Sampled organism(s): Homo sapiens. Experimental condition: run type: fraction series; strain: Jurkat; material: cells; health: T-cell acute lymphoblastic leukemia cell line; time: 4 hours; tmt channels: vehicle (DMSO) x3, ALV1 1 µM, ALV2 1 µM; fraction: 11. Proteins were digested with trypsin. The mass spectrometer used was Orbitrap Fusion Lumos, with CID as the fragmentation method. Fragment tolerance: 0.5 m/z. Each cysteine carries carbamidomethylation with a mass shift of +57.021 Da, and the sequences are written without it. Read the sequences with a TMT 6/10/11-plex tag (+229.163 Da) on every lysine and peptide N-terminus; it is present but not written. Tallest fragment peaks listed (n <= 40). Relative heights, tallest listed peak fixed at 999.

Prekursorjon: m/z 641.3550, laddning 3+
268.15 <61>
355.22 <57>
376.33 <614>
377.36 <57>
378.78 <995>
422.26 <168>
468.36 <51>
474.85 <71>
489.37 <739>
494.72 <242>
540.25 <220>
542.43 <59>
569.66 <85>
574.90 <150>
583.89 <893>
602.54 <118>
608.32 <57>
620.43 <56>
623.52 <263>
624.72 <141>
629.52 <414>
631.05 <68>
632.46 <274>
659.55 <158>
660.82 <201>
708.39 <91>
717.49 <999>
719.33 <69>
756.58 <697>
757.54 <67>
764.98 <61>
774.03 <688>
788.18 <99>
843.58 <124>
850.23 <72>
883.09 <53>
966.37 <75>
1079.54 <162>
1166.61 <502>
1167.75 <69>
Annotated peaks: y1 = 376.33, y1 13C = 377.36, y5^2+ = 378.78, y6^2+ = 422.26, b6-H2O^2+ = 474.85, y2 = 489.37, b7^2+ = 540.25, b8-H2O^2+ = 574.90, b8^2+ = 583.89, y3 or y9^2+ = 602.54, b9-H2O^2+ = 623.52, b9^2+ = 632.46, y4 = 659.55, b10^2+ = 660.82, b11-H2O^2+ = 708.39, b11^2+ = 717.49, b4 = 719.33, y5 = 756.58, y5 13C = 757.54, b12-H2O^2+ = 764.98, b12^2+ = 774.03, y6 = 843.58, b6 = 966.37, b7 = 1079.54, b8 = 1166.61, b8 13C = 1167.75
Rank 1: DTLCSCLSPGLIK - very high
Precursor error: +0.7 ppm
Intensity explained: 85%
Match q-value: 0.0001
Taxon: Homo sapiens
Neutral mass: 1921.043 Da